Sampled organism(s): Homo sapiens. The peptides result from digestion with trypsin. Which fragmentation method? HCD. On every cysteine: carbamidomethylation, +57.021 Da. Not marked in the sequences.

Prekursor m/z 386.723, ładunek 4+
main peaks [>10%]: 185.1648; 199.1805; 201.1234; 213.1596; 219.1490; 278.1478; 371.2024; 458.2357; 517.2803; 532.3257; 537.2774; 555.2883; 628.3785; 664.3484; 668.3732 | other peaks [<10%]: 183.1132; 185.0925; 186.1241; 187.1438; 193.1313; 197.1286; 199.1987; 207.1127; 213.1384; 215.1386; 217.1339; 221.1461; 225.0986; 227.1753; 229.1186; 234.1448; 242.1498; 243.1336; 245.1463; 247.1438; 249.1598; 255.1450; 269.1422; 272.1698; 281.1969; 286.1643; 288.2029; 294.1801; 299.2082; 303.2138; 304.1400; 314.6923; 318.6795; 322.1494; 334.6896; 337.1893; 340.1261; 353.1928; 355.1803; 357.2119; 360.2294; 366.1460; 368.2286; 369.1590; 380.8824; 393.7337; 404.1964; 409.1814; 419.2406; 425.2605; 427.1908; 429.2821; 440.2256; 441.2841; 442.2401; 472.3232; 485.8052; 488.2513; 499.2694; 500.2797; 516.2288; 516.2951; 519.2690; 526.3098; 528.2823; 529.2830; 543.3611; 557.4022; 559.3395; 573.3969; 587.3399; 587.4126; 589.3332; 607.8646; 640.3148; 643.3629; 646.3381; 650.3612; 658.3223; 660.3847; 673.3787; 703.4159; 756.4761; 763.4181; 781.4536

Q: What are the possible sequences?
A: GKLSMFVLLPSHSK, probability 0.99

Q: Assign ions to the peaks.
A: 234.1448 = y2 | 371.2024 = y3 | 458.2357 = y4 | 555.2883 = y5 | 278.1478 = y5++ | 668.3732 = y6 | 334.6896 = y6++ | 781.4536 = y7 | 294.1801 = y8+++ | 186.1241 = b2 | 299.2082 = b3 | 517.2803 = b5 | 664.3484 = b6 | 763.4181 = b7 | 587.3399 = b11++ | 353.1928 = y3-H2O | 440.2256 = y4-H2O | 537.2774 = y5-H2O | 269.1422 = y5-H2O++ | 650.3612 = y6-H2O | 281.1969 = b3-H2O | 368.2286 = b4-H2O | 499.2694 = b5-H2O | 646.3381 = b6-H2O | 183.1132 = internal-LS-H2O | 185.0925 = internal-PS | 185.1648 = internal-VL-CO | 199.1805 = internal-LL-CO | 201.1234 = internal-LS | 213.1596 = internal-VL | 219.1490 = internal-FV-CO | 225.0986 = internal-SH | 227.1753 = internal-LL | 247.1438 = internal-FV | 304.1400 = internal-PSH-H2O | 322.1494 = internal-PSH | 360.2294 = internal-FVL | 366.1460 = internal-SMF | 409.1814 = internal-PSHS

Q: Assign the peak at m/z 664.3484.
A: The annotation at m/z 664.3484 is b6, which stands for the first 6 residues (GKLSMF), charge 1+.

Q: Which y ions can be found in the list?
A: y2, y3, y4, y5, y6, y7 and y8.

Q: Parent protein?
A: Serpin B12 (SERPINB12, Q96P63), residues 250 to 263.